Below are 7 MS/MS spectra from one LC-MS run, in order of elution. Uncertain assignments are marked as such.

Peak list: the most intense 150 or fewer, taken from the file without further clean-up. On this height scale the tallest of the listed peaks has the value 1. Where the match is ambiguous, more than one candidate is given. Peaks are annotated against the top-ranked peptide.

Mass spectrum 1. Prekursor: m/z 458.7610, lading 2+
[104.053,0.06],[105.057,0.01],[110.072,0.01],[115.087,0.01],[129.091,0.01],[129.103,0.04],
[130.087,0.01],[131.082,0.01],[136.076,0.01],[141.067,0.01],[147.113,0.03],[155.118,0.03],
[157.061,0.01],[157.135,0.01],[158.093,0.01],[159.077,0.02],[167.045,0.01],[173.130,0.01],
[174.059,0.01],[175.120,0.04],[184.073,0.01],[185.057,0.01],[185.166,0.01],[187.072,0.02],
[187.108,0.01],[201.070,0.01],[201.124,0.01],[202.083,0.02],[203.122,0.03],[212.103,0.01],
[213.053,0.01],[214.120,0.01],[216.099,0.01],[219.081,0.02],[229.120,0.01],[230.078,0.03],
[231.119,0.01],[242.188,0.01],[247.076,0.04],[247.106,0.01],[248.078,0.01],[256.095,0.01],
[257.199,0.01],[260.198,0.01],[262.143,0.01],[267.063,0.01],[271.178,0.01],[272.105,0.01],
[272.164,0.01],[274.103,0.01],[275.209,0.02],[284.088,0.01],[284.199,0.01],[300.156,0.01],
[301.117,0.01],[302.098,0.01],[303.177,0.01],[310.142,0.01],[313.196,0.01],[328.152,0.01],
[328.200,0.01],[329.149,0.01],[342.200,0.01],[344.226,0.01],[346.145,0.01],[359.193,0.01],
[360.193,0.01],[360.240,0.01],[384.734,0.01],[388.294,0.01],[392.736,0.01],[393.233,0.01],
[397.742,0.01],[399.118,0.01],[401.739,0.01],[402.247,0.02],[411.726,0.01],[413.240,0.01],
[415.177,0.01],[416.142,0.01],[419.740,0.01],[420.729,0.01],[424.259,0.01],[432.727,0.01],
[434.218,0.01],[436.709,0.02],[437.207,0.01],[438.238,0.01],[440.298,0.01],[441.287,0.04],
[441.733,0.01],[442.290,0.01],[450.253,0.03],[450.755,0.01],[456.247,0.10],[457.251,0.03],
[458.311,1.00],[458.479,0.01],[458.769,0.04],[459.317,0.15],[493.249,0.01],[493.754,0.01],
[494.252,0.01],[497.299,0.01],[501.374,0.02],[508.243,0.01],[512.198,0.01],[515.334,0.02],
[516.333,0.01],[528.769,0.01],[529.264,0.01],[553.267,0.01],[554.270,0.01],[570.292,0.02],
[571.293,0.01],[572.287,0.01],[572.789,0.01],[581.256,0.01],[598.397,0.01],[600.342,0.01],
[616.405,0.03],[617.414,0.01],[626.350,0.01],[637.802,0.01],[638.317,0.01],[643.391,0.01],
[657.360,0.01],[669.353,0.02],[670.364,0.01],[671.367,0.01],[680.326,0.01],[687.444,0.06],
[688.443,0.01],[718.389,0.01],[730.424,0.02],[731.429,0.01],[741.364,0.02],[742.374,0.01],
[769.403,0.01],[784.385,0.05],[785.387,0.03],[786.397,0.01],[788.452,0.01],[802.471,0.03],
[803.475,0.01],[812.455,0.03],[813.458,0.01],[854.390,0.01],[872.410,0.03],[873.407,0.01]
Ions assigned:
147.113	y1 +K
275.209	y2 +K
388.294	y3 +L
501.374	y4 +L
616.405	y5 +D
687.444	y6 +A
344.226	y6^2
802.471	y7 +D
401.739	y7^2
230.078	b2 +ND
301.117	b3 +A
416.142	b4 +D
129.103	y1-18
130.087	y1-17
257.199	y2-18
598.397	y5-18
392.736	y7-18^2
213.053	b2-17
284.088	b3-17
399.118	b4-17
512.198	b5-17
202.083	a2
300.156	internal ADL
302.098	internal DAD
413.240	internal ADLL
617.414	y5 M+1
688.443	y6 M+1
803.475	y7 M+1
Assignment: NDADLLKK
How sure: 99%

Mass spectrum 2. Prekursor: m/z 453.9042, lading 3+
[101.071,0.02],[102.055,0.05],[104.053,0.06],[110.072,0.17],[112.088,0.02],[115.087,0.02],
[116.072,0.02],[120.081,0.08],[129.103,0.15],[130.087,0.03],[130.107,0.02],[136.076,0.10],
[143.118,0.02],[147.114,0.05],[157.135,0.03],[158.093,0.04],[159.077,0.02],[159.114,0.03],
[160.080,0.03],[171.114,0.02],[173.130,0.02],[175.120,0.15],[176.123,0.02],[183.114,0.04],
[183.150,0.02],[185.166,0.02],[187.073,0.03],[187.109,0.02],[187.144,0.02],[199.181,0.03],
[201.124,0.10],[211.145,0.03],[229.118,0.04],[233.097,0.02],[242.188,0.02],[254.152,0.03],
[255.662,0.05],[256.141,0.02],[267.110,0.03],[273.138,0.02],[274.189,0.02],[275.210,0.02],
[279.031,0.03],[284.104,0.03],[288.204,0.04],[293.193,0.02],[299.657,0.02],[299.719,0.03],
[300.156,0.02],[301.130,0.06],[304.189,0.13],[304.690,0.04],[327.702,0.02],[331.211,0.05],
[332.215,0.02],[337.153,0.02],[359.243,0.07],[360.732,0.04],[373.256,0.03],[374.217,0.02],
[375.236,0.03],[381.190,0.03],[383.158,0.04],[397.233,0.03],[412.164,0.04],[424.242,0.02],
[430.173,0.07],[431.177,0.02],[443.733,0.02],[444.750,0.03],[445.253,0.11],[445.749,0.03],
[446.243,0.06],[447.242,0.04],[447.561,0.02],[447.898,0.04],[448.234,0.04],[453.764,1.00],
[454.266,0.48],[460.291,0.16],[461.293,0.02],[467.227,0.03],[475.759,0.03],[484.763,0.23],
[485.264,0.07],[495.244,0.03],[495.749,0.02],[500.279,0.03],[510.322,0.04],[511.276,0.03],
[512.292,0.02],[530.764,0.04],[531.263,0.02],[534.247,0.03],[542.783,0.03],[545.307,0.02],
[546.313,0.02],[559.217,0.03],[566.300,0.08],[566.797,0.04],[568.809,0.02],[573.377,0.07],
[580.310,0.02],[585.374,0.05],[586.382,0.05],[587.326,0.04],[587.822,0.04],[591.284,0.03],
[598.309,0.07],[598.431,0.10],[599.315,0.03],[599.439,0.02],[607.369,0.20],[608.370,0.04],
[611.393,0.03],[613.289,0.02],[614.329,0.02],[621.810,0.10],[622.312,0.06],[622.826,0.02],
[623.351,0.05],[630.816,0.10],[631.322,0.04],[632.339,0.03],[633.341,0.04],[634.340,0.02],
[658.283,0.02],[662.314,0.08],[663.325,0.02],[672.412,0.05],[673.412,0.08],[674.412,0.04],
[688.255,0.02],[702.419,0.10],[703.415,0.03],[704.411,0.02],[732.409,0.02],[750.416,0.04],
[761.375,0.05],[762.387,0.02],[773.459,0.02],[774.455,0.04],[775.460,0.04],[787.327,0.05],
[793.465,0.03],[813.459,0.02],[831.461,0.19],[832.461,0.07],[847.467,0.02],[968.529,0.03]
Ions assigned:
175.120	y1 +R
374.217	y3 +QA
511.276	y4 +H
256.141	y4^2
598.309	y5 +S
299.657	y5^2
381.190	y6^2 +Y
495.244	y8^2 +DL
530.764	y9^2 +A
761.375	b7
467.227	b5-18
580.310	b6-18
101.071	a1
158.093	a2
447.561	prec-18^3
447.898	prec-17^3
110.072	Imm-H
112.088	Imm-R-17
136.076	Imm-Y
176.123	y1 M+1
300.156	y5^2 M+1
448.234	prec-17^3 M+1
495.749	y8^2 M+1
531.263	y9^2 M+1
599.315	y5 M+1
Assignment: QGIADLYSHQAR via the M+1 peak
How sure: 75%
Could also be: something unlisted 25%

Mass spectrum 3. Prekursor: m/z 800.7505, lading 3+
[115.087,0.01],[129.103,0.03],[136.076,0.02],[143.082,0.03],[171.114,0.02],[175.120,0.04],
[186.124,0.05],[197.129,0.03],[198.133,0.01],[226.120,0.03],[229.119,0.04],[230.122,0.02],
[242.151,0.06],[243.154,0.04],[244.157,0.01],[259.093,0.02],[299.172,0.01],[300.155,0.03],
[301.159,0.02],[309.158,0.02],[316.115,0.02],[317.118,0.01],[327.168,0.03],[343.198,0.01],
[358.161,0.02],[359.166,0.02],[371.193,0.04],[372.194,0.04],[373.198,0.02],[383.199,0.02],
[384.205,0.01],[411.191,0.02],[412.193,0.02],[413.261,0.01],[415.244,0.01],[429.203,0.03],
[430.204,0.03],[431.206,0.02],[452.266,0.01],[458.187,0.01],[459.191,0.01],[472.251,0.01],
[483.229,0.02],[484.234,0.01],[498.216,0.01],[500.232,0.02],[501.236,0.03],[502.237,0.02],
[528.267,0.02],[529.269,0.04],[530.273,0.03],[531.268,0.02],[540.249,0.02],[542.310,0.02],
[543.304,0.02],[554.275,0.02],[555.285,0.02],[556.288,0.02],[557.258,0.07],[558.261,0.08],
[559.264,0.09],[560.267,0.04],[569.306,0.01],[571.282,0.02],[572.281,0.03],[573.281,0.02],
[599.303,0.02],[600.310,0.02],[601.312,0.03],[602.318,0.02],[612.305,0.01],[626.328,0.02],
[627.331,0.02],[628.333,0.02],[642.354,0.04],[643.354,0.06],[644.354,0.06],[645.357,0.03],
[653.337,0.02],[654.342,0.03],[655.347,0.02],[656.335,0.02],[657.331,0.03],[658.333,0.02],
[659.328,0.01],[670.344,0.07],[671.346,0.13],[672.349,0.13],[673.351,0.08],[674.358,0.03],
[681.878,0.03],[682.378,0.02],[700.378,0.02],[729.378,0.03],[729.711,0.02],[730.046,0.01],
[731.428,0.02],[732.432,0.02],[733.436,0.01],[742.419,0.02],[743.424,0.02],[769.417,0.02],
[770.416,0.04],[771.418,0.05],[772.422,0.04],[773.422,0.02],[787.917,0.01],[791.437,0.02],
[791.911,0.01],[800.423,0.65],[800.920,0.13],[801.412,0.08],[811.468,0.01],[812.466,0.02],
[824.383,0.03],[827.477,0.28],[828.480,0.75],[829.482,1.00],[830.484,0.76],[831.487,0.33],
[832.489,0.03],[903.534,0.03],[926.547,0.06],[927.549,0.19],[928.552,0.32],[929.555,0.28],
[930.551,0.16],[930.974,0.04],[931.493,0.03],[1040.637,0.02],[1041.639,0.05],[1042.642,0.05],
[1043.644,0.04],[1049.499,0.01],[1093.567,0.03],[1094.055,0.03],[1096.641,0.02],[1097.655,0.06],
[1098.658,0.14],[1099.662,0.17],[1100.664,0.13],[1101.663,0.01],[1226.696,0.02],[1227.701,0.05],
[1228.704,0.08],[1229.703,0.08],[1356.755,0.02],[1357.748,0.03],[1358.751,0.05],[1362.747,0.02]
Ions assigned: -
Assignment: unassigned

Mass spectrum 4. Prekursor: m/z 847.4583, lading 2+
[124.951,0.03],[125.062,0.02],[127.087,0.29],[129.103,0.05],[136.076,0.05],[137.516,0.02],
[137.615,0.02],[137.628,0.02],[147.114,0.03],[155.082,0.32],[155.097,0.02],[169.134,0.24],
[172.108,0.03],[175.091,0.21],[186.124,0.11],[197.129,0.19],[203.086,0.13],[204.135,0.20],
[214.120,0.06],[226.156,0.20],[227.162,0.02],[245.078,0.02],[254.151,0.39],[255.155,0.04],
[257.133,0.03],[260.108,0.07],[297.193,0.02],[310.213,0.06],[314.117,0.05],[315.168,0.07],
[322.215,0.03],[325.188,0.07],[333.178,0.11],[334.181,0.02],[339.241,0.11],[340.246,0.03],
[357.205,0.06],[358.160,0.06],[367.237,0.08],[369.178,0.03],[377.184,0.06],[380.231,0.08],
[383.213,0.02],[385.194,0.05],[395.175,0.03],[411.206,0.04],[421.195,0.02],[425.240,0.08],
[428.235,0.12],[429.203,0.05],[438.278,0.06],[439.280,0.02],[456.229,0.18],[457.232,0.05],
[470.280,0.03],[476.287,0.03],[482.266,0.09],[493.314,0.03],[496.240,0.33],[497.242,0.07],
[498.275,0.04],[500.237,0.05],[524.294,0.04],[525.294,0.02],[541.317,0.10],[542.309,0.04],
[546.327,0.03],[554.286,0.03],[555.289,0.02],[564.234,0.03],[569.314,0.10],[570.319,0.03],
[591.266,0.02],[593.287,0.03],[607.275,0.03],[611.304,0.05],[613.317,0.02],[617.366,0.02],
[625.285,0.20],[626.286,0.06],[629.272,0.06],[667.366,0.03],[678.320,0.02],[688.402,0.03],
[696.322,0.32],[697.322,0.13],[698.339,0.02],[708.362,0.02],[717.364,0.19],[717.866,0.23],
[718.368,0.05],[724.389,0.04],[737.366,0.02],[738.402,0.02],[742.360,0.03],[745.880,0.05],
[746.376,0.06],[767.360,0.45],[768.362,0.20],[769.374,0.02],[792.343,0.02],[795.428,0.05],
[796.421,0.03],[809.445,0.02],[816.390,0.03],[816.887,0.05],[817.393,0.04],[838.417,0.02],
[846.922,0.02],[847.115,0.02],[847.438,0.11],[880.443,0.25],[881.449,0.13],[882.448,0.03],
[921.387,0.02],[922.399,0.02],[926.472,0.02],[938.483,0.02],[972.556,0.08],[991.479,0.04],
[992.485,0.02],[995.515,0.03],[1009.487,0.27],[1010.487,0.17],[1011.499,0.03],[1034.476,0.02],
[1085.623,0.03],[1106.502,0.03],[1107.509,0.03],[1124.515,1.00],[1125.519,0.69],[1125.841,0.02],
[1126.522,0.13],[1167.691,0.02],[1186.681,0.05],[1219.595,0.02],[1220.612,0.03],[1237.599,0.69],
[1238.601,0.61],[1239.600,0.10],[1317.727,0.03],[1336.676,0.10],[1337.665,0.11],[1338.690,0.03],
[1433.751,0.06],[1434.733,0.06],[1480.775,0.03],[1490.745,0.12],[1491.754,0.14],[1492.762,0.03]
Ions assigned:
546.327	y5
617.366	y6 +A
688.402	y7 +A
972.556	y10 +GNL
1085.623	y11 +L
1186.681	y12 +T
1317.727	y13 +M
1480.775	y14 +Y
214.120	b2 +NV
377.184	b3 +Y
591.266	b5-18
186.124	a2
136.076	Imm-Y
Assignment: NVYMTLGNLAAATNKI
How sure: 75%
Could also be: something unlisted 25%

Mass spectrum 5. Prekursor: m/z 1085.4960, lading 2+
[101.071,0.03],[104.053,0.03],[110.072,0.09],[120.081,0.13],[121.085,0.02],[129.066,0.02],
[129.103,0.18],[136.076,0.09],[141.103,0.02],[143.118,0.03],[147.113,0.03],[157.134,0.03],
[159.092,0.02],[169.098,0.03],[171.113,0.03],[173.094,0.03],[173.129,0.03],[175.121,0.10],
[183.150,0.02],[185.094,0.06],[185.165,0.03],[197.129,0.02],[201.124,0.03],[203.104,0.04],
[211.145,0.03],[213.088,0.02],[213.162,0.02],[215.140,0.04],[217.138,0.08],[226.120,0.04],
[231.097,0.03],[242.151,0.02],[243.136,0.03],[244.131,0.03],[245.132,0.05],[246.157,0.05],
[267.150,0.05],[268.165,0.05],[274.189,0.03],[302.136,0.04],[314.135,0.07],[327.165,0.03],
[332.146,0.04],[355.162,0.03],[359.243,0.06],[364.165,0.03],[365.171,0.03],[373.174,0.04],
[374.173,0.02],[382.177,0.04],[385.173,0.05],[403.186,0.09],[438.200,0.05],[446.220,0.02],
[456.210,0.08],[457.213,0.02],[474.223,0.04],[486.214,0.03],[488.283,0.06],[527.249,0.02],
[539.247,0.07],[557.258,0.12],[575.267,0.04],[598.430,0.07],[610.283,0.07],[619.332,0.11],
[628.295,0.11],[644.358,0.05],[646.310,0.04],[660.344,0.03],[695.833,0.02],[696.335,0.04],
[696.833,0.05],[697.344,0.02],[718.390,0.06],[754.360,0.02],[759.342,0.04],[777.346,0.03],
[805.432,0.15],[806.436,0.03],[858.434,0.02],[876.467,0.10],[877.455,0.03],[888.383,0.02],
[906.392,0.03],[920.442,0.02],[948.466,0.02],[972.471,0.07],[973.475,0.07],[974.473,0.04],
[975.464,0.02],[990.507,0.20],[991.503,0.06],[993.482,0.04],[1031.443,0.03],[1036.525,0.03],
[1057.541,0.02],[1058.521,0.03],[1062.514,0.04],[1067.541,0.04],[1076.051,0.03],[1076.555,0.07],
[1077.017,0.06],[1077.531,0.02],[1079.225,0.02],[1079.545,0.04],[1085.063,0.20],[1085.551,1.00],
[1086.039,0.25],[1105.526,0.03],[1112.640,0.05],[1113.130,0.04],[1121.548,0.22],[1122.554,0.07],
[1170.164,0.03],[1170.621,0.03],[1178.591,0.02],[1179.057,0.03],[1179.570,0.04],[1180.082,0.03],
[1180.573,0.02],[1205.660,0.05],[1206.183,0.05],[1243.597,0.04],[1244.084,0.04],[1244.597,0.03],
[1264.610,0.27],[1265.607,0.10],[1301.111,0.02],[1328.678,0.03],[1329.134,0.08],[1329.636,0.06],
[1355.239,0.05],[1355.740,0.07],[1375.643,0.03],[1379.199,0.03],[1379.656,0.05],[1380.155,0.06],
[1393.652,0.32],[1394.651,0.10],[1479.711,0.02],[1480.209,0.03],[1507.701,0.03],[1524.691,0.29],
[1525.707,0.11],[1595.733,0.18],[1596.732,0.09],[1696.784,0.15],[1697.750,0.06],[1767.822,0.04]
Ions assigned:
175.121	y1 +R
246.157	y2 +A
359.243	y3 +I
488.283	y4 +E
619.332	y5 +M
718.390	y6 +V
805.432	y7 +S
876.467	y8 +A
990.507	y9 +N
1121.548	y10 +M
1264.610	y11 +E[Methyl]
1393.652	y12 +E
1524.691	y13 +M
1595.733	y14 +A
1696.784	y15 +T
1767.822	y16 +A
203.104	b2 +TT
332.146	b3 +E
403.186	b4 +A
474.223	b5 +A
575.267	b6 +T
646.310	b7 +A
777.346	b8 +M
906.392	b9 +E
1375.643	y12-18
975.464	y18-18^2
185.094	b2-18
314.135	b3-18
385.173	b4-18
456.210	b5-18
557.258	b6-18
628.295	b7-18
759.342	b8-18
888.383	b9-18
1031.443	b10-18
173.094	internal AT
213.088	internal TE-18
215.140	internal EI-28
226.120	internal AAT-18
231.097	internal TE
243.136	internal EI
244.131	internal AAT
302.136	internal TEA
373.174	internal TEAA
104.053	Imm-M
457.213	b5-18 M+1
806.436	y7 M+1
991.503	y9 M+1
1122.554	y10 M+1
1265.607	y11 M+1
1394.651	y12 M+1
1525.707	y13 M+1
1596.732	y14 M+1
Assignment: TTEAATAMEE[Methyl]MNASVMEIAR
How sure: 90%

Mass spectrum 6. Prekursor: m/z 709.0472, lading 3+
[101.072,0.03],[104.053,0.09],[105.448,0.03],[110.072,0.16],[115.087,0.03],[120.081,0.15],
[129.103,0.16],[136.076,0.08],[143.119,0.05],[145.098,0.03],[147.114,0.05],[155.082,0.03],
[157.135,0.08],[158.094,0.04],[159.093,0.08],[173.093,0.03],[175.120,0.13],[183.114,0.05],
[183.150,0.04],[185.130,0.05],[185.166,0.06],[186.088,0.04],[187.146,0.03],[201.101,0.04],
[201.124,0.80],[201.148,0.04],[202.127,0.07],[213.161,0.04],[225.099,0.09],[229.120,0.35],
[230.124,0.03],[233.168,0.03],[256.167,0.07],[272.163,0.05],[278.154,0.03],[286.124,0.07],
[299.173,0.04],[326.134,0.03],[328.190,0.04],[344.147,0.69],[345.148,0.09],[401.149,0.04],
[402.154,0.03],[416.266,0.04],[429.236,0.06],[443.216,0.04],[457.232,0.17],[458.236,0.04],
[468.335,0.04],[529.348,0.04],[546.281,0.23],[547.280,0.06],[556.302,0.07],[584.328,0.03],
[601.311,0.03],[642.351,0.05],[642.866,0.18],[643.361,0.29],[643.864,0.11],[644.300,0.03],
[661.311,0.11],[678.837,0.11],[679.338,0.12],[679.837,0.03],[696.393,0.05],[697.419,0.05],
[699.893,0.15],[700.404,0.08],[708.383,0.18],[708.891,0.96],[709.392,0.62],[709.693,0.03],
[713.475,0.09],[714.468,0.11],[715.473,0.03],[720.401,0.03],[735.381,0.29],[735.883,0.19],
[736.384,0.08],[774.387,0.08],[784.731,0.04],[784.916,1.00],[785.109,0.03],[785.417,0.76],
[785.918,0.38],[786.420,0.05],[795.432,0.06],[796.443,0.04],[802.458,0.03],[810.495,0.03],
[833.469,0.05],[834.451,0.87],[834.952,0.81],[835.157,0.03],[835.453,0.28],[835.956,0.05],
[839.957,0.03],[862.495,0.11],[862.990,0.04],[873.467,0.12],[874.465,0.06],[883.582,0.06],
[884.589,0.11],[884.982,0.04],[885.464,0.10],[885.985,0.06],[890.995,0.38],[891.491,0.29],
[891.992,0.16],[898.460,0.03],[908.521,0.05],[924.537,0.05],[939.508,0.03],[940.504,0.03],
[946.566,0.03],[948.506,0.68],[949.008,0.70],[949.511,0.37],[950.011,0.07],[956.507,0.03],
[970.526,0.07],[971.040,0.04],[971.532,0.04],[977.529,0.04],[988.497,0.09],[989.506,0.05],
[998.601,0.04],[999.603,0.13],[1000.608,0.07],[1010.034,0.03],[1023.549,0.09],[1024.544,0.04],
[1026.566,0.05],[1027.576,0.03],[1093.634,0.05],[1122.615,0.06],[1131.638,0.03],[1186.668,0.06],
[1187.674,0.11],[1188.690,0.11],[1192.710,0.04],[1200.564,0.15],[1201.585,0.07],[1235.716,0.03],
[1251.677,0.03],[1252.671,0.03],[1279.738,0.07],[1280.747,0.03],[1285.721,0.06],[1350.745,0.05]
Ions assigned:
175.120	y1 +R
546.281	y4 +QWG
661.311	y5 +D
774.387	y6 +L
873.467	y7 +V
988.497	y8 +D
1200.564	y10 +PD
678.837	y11^2 +R
735.381	y12^2 +L
784.916	y13^2 +V
834.451	y14^2 +V
890.995	y15^2 +L
948.506	y16^2 +D
229.120	b2 +DL
344.147	b3 +D
457.232	b4 +L
556.302	b5 +V
1251.677	b11
1350.745	b12 +V
158.094	y1-17
201.101	y3-17^2
939.508	y16-18^2
326.134	b3-18
201.124	a2
429.236	a4
185.166	internal LV-28
213.161	internal LV
328.190	internal DLV
443.216	internal DDVL
468.335	internal VVLR
101.072	Imm-Q
159.093	Imm-W
202.127	a2 M+1
230.124	b2 M+1
345.148	b3 M+1
458.236	b4 M+1
547.280	y4 M+1
679.338	y11^2 M+1
679.837	y11^2 M+2
735.883	y12^2 M+1
736.384	y12^2 M+2
785.417	y13^2 M+1
785.918	y13^2 M+2
786.420	y13^2 M+3
834.952	y14^2 M+1
835.453	y14^2 M+2
835.956	y14^2 M+3
874.465	y7 M+1
891.491	y15^2 M+1
891.992	y15^2 M+2
949.008	y16^2 M+1
949.511	y16^2 M+2
950.011	y16^2 M+3
989.506	y8 M+1
1252.671	b11 M+1
Assignment: DLDLVVLRPDDVLDQWGR via the M+1 peak
How sure: 99%

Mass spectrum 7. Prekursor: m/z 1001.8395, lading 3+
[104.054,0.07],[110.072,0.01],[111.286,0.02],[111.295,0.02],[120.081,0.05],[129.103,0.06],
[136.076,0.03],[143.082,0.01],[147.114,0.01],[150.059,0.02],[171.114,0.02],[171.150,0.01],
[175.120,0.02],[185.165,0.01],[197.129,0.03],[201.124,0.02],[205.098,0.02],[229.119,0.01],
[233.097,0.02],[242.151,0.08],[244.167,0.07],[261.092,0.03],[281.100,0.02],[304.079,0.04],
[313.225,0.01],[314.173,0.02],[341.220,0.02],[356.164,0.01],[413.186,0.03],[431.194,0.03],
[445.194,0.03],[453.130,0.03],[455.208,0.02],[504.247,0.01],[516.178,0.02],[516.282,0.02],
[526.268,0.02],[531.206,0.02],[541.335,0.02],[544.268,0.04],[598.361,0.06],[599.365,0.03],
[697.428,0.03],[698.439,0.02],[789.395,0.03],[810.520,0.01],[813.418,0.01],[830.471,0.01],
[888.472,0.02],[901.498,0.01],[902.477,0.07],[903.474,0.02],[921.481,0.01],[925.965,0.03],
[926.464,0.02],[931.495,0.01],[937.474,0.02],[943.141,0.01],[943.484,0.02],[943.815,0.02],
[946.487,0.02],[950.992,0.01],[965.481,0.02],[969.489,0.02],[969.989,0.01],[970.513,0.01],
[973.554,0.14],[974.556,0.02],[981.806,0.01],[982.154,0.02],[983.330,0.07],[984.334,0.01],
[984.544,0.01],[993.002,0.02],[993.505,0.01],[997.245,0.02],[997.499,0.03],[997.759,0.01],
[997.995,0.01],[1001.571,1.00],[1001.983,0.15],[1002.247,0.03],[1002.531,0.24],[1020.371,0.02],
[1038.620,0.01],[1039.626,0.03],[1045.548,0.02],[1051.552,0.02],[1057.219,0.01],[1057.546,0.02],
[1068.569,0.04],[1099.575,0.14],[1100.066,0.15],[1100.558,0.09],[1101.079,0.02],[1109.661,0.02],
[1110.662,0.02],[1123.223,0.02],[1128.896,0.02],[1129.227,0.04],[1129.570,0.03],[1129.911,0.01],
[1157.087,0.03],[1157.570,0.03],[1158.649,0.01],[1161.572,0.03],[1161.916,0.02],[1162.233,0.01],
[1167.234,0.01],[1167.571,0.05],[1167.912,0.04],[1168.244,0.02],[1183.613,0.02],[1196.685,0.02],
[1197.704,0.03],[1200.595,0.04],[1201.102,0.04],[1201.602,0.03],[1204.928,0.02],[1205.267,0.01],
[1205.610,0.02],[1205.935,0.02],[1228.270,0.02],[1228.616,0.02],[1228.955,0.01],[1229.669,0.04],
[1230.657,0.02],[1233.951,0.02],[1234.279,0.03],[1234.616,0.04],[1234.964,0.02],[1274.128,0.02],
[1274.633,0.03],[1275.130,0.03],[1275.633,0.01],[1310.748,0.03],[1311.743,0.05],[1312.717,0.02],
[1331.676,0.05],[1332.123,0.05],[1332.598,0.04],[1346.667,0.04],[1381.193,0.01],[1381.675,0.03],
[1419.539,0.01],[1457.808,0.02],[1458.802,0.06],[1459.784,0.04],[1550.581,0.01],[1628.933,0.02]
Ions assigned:
147.114	y1 +K
946.487	y8
1045.548	y9 +V
1158.649	y10 +L
830.471	y15^2
969.489	y17^2 +YD
1099.575	y19^2 +PY
1157.087	y20^2 +D
1200.595	y21^2 +S
1274.128	y22^2 +F
1381.193	y24^2 +VD
143.082	b2 +AA
242.151	b3 +V
341.220	b4 +V
129.103	y1-18
201.124	y4-17^2
313.225	a4
104.054	Imm-M
120.081	Imm-F
136.076	Imm-Y
969.989	y17^2 M+1
1201.102	y21^2 M+1
1201.602	y21^2 M+2
1274.633	y22^2 M+1
1275.130	y22^2 M+2
1275.633	y22^2 M+3
Assignment: AAVVDFSDPYYDSGLMILVRENETGIK via the M+1 peak
How sure: 90%

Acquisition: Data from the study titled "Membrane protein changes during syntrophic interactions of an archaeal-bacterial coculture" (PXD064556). The study covers Nitratidesulfovibrio vulgaris str. Hildenborough and Methanococcus maripaludis S2. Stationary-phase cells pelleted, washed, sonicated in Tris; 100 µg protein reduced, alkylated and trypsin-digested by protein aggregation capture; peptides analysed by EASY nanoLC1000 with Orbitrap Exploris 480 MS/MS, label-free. Sample details: material: whole cells; medium: CCMA medium, anaerobic, 37 °C; time: stationary phase. Cleaved with trypsin. How were the spectra acquired? On Orbitrap Exploris 480, using HCD.